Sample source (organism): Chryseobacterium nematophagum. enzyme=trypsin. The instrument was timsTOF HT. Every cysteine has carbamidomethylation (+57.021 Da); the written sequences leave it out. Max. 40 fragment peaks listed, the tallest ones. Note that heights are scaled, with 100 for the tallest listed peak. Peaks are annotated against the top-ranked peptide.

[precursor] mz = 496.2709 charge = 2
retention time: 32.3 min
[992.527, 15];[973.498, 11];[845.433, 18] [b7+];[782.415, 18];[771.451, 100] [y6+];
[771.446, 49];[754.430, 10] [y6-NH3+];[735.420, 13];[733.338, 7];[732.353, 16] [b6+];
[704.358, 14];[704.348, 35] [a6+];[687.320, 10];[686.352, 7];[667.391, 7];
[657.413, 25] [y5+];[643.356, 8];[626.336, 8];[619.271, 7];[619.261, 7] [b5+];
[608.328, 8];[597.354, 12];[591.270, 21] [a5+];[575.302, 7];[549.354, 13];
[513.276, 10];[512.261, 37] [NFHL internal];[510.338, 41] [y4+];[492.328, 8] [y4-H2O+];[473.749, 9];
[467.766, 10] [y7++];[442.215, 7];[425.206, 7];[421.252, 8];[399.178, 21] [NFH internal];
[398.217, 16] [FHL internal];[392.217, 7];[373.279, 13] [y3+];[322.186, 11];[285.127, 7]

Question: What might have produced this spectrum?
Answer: GYNFHLIK
Certainty: 0.99

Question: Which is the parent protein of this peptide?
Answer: T9SS C-terminal target domain-containing protein (D1632_15385, A0A3M7L8L5), residues 69 to 76.

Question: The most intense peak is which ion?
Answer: You are looking at y6+ at m/z 771.451, which corresponds to the last 6 residues (NFHLIK), charge 1+.